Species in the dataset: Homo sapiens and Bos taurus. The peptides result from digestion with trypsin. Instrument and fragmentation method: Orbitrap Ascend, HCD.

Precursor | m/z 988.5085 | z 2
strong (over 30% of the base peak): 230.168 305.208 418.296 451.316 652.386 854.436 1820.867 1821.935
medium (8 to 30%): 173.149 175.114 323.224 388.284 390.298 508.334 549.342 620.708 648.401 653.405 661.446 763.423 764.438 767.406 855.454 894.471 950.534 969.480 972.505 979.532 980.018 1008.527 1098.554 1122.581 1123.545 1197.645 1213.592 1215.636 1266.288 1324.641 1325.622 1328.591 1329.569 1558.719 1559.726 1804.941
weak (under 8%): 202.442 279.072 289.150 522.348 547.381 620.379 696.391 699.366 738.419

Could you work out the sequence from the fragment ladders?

The precursor at m/z 988.5085 with charge 2+ has a neutral mass of 1975.002 Da.

Take water plus a proton (19.018) as the start and read the y series from the C-terminus:
y1 451.316: +432.298 = K(+304.21)
y2 508.334: +57.018 = G
y4 652.386: +144.052 = possibly G + S
y5 767.406: +115.020 = D
y6 854.436: +87.030 = S
y7 969.480: +115.044 = D
y9 1213.592: +244.112 = possibly F + P, or L/I + M
y? 1558.719: +345.127 = an open gap
The whole peptide (MH+) lies 417.29 above the last y ion, matching L/I with the terminal +304.21

With a proton (1.007) as the starting point, the b ladder from the N-terminus reads:
b1 418.296: +417.289 = L/I with the terminal +304.21
b2 549.342: +131.046 = M
b3 648.401: +99.059 = V
b4 763.423: +115.022 = D
b5 894.471: +131.048 = M
b7 1122.581: +228.110 = possibly D + L/I, or E + V, or M + P
b9 1324.641: +202.060 = possibly A + M, or D + S

Given the precursor mass, the b ion at 894.471 and the y ion at 969.480 break bonds that are 113.07 apart: L/I

Result: [TMTpro]-LMVDMLDSD<144.052>GK[TMTpro], incomplete where a mass is shown. I and L are not distinguished.

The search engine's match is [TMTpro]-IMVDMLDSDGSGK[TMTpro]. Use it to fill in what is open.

GS weighs 144.053, for the gap of 144.052.
Peptide mass: 1975.025 Da (calculated).

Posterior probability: 99%
What each peak is:
  418.296 b1
  451.316 y1
  652.386 y4
  854.436 y6
  763.423 b4
  1324.641 b9
  549.342 b2
  980.018 parent-NH3++
  508.334 y2
  969.480 y7
  1122.581 b7
  390.298 a1
  1559.726 y12 isotope
  1213.592 y9
  648.401 b3
  979.532 parent-H2O++
  894.471 b5
  1558.719 y12
  767.406 y5